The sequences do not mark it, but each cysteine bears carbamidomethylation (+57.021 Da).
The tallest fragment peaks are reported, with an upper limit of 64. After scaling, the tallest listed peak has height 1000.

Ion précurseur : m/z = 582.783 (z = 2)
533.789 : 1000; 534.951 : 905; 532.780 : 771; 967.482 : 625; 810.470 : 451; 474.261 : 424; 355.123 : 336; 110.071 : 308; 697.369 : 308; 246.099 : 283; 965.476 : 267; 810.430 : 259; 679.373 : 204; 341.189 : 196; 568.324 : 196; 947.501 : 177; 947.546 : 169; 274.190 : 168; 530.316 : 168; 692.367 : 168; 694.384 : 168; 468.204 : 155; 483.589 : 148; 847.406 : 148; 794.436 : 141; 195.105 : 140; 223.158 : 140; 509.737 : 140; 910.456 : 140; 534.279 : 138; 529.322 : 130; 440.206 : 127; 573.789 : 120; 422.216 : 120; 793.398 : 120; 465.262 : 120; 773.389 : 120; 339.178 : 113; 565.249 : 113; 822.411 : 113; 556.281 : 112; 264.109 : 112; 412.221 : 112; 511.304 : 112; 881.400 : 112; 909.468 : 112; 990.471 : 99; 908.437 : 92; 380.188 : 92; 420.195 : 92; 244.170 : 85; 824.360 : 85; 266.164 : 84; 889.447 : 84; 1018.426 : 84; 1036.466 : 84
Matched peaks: y3 +GHK at 341.189; y5 +VA at 511.304; y6 +G at 568.324; y7 +E at 697.369; y9 +HL at 947.501; y9++ at 474.261; b3 +GCH at 355.123; b4 +L at 468.204; b8 at 824.360; b9 +G at 881.400; b10++ +H at 509.737; y2-H2O at 266.164; y9-H2O++ at 465.262; parent-H2O++ at 573.789; imm(H) at 110.071
Possible identities:
1. GCHLEGVAGHK | secure, 99%
Theoretical neutral mass: 1163.5506 Da
From protein: Endoglin (ENG, P17813)
Measured neutral mass: 1163.551 Da

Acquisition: Taxonomy: Homo sapiens. Deep one-shot shotgun proteome profiling of an adult human dermal fibroblast cell line using a two-meter monolithic silica C18 capillary column without prefractionation. Triplicate measurements were merged to build a customised protein database for a project on iPS cells. Cleavage enzyme: trypsin. Source instrument: TripleTOF 5600.